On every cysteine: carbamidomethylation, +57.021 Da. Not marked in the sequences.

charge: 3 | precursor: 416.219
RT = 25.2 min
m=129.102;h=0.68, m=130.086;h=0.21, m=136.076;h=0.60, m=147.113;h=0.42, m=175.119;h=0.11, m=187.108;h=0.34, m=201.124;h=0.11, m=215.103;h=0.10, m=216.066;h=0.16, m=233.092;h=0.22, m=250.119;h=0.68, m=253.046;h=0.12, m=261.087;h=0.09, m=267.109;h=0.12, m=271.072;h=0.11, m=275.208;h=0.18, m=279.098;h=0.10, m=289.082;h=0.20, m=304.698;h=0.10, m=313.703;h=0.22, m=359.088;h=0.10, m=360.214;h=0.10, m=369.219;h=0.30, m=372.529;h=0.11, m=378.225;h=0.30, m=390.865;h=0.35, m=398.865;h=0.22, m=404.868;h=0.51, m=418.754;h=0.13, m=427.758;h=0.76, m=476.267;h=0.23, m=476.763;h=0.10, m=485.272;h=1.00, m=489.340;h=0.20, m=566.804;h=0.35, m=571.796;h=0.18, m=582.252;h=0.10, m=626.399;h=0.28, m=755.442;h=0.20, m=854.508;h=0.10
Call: NYDVEHTIKK (99%)
Monoisotopic mass: 1245.6354 Da; Bond coverage: 8 of 9; Order not shown by the fragments: T7-I8
Fragment annotation:
ion	m/z
y8 2+	485.27
y7 2+	427.76
y1-H2O	129.10
a2	250.12
imm. Y	136.08
y1	147.11
y9 2+	566.80
internal DV-CO	187.11
y6-H2O 2+	369.22
y6 2+	378.23
y5	626.40
y8-H2O 2+	476.27
y5 2+	313.70
y1-NH3	130.09
y4	489.34
y6	755.44
y2	275.21
y7-H2O 2+	418.75
internal EH	267.11
internal DV	215.10
internal YD	279.10
y5-H2O 2+	304.70
y7	854.51
y8-NH3 2+	476.76
b2-NH3	261.09

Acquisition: The sample material stems from Homo sapiens. The experiment used HCD for fragmentation.